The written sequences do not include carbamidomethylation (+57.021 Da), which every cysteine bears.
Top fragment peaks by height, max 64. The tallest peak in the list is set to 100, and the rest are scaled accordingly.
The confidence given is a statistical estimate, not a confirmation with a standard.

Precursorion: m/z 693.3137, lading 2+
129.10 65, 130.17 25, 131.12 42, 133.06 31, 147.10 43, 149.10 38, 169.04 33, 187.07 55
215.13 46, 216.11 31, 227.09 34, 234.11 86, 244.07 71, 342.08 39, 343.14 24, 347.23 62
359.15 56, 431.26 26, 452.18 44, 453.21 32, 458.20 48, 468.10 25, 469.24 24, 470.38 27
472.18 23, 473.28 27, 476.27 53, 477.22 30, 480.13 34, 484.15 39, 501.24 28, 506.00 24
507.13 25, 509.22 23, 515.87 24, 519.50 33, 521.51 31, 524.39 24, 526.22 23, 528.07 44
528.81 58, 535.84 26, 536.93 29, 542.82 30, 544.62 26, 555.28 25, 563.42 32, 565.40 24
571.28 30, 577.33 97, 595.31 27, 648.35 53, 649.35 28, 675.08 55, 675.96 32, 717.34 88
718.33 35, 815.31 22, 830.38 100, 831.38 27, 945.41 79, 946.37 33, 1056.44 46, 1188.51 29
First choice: VDQDLS(+79.97)ATELSK - 99%
PTMs: phosphorylation on S6; Chemical formula: C54H93N14O26P; Matched intensity: 47%; Organism: Arabidopsis thaliana
Assigned peaks:
| m/z | ion |
|---|---|
| 129.10 | y1-H2O |
| 147.10 | y1 |
| 187.07 | a2 |
| 215.13 | b2 |
| 234.11 | y2 |
| 343.14 | b3 |
| 347.23 | y3 |
| 359.15 | y7-H3PO4++ |
| 458.20 | b4 |
| 473.28 | y9-H3PO4++ |
| 476.27 | y4 |
| 571.28 | b5 |
| 577.33 | y5 |
| 648.35 | y6 |
| 649.35 | y6 isotope |
| 717.34 | y7-H3PO4 |
| 718.33 | y7-H3PO4 isotope |
| 815.31 | y7 |
| 830.38 | y8-H3PO4 |
| 831.38 | y8-H3PO4 isotope |
| 945.41 | y9-H3PO4 |
| 946.37 | y9-H3PO4 isotope |
| 1188.51 | y11-H3PO4 |

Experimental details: Sample species: Arabidopsis thaliana. Acquisition was done on Orbitrap Fusion Lumos. Fragment tolerance: 0.5 m/z.